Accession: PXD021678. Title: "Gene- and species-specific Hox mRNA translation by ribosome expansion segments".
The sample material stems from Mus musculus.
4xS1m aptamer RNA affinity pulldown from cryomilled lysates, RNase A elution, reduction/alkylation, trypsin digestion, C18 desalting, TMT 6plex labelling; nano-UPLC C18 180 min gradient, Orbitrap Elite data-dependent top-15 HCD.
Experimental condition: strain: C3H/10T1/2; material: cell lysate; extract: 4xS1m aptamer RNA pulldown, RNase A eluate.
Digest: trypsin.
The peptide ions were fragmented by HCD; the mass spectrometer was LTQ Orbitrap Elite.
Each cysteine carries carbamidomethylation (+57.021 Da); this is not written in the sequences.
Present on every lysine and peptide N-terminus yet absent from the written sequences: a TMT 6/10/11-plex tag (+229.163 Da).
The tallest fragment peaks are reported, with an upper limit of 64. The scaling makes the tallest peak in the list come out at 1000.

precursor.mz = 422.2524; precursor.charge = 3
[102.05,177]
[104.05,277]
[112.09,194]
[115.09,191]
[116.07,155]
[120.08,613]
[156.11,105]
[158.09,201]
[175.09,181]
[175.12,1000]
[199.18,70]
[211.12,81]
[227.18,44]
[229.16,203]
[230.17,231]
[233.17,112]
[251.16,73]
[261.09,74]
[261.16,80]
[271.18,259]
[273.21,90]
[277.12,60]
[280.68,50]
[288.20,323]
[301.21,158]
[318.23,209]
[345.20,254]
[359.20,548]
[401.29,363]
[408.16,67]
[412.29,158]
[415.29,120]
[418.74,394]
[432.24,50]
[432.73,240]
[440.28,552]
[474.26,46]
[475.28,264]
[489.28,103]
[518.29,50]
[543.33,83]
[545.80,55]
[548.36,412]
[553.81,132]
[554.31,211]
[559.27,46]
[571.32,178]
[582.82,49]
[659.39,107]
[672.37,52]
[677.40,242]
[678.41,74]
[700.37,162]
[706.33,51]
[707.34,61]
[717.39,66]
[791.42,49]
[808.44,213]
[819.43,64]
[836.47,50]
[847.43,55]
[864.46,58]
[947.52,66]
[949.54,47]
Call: ARMEFILR (99%)
Formula: C54[13C]4H98N15[15N]O13S | Monoisotopic mass: 1263.7325 Da | Mass error: +2.3 ppm | Matched intensity: 70% | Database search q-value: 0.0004 | Taxon: Mus musculus | Stretches of unproven order: none
Fragment annotation: 175.12: y1; 120.08: imm(F); 440.28: b2-17; 359.20: b4(2+); 548.36: y4; 401.29: y3; 288.20: y2; 104.05: imm(M); 271.18: y2-17; 677.40: y5; 432.73: b5(2+); 230.17: intact tag; 808.44: y6; 229.16: b2(2+); 158.09: y1-17; 112.09: imm(R-17); 571.32: b3-17; 102.05: imm(E); 700.37: b4-17; 301.21: b1; 233.17: FI-28 internal; 659.39: y5-18; 489.28: b6(2+); 273.21: a1; 261.16: FI internal; 261.09: ME internal; 199.18: IL-28 internal; 408.16: MEF internal; 717.39: b4; 947.52: y7-17; 277.12: EF internal; 864.46: b5; 847.43: b5-17; 836.47: a5; 474.26: y7-17(2+); 227.18: IL internal